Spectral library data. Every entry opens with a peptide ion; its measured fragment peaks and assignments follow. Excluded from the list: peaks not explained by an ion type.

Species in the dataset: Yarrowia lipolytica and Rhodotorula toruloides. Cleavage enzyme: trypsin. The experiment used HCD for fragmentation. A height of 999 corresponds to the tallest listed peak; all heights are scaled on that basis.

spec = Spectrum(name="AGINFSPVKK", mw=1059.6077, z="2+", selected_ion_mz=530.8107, mzs=np.array([819.478,705.436,558.363,495.295,466.785,147.112,410.242,471.332,242.149,802.456,129.101,228.134,522.298,325.224,275.209,171.112,143.117,356.194,130.086,503.268,120.080,401.729,197.127]), intensities=np.array([999,423,377,325,288,271,216,210,207,178,170,156,150,132,126,109,89,88,79,72,71,57,52]), ion=["y7","y6","y5","y9++","y8++","y1","y7++","y4","b3","y7-NH3","y1-H2O","int IN","precursor-NH3++","int PVK","y2","int GI","int GI-CO","b4","y1-NH3","b5","immonium F","y7-NH3++","int PV"])
Confidence: 0.99

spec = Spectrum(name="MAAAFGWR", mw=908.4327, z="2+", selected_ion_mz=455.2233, mzs=np.array([219.112,707.362,778.398,290.149,191.117,175.089,636.324,565.287,203.084,120.080,274.121,418.218,175.117,143.080,115.086,214.118,345.158,401.192,159.090,283.147,548.260,361.195,344.171,158.092]), intensities=np.array([999,980,581,491,452,441,379,360,347,229,206,188,76,61,46,37,37,36,28,27,26,25,20,14]), ion=["int AF","y6","y7","int AAF","int AF-CO","a2","y5","y4","b2","immonium F","b3","y3","y1","int AA","int AA-CO","int AAA","b4","y3-NH3","immonium W","y4++","y4-NH3","y2","y2-NH3","y1-NH3"])
Confidence: 0.99

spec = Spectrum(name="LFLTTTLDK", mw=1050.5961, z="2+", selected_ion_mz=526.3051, mzs=np.array([791.451,233.165,678.366,261.160,120.080,938.518,577.320,197.128,773.440,476.273,262.139,147.112,129.102,215.139,187.145,374.243,375.223,460.760,517.304,130.086]), intensities=np.array([999,743,444,413,287,241,111,78,59,48,39,37,34,33,29,28,24,23,20,20]), ion=["y7","a2","y6","b2","immonium F","y8","y5","int LT-H2O","y7-H2O","y4","y2","y1","y1-H2O","int LT","int LT-CO","b3","y3","y8-H2O++","precursor-H2O++","y1-NH3"])
Confidence: 0.99

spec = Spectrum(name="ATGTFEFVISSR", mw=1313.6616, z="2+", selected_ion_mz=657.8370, mzs=np.array([984.513,837.446,708.403,1142.581,561.334,462.266,349.182,648.832,173.091,120.080,175.118,1085.553,145.096,212.102,331.160,313.150,262.151,562.787,589.257,460.217,155.081,1124.574,277.117,201.123,249.124,966.496,478.229,835.399,424.183,159.076,173.128,613.318,607.273]), intensities=np.array([999,946,868,803,459,445,417,370,289,251,214,186,160,155,136,116,108,94,84,82,81,77,71,70,63,62,61,60,58,57,55,55,51]), ion=["y8","y7","y6","y10","y5","y4","y3","precursor-H2O++","b2","immonium F","y1","y9","a2","b3-H2O","b4","b4-H2O","y2","y10-H2O++","b6-H2O","b5-H2O","b2-H2O","y10-H2O","int FE","int IS","int TF","b9","b5","b8-H2O","int FEF","int TG","int IS-CO","y11-H2O++","b6"])
Confidence: 0.99

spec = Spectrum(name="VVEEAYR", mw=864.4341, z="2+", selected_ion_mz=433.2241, mzs=np.array([667.304,171.148,766.372,538.262,199.143,409.219,136.075,649.293,175.118,207.112,338.181,321.155,229.118,330.128,392.192,201.122,520.252,650.283,235.107,383.688,259.090,312.119,328.188,241.081]), intensities=np.array([999,501,225,200,153,122,89,78,69,67,39,28,24,17,16,16,15,14,13,12,12,11,11,10]), ion=["y5","a2","y6","y4","b2","y3","immonium Y","y5-H2O","y1","int AY-CO","y2","y2-NH3","int VE","int EEA","y3-NH3","int VE-CO","y4-H2O","y5-NH3","int AY","y6++","int EE","int EEA-H2O","b3","int EE-H2O"])
Confidence: 0.99